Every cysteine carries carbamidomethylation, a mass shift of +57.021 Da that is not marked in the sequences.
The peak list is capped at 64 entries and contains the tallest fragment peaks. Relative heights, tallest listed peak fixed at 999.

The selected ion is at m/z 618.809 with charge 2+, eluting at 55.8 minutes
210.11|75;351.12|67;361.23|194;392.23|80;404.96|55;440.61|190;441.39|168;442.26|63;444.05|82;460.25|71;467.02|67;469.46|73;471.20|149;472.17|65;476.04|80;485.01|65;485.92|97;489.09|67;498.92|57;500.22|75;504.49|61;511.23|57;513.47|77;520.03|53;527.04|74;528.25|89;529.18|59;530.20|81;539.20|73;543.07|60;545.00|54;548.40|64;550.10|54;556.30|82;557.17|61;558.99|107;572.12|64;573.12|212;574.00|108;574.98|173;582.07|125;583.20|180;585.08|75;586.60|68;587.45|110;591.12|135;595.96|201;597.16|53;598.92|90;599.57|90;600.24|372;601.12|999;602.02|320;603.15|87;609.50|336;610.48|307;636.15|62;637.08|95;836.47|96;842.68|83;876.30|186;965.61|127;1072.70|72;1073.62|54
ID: EITQEM(ox)QTLK
Certainty: 90%
Theoretical neutral mass: 1235.6068 Da
Intensity explained: 32%
Species: Homo sapiens
Measured neutral mass: 1235.603 Da
Order not shown by the fragments: E1-E5, M6-Q7, T8-K10
Fragment ions: 601.12 = b5, 609.50 = precursor-18^2+, 602.02 = b5 isotope, 361.23 = y3, 876.30 = b7, 583.20 = b5-18, 471.20 = y4-18, 444.05 = a4, 636.15 = y5

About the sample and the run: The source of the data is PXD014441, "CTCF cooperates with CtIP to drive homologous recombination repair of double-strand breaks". Derived from Homo sapiens. Sample conditions: strain: HEK293T; material: cells; genotype: transient expression of SFB-tagged CTCF; treatment: gamma-irradiation; dose: 10 Gy; extract: SFB tandem affinity pull-down (streptavidin, S-protein), in-gel trypsin digest. Proteolysis: trypsin. MS instrument: Orbitrap Fusion Lumos | fragmentation: CID. Expect fragment mass errors of up to 0.5 m/z.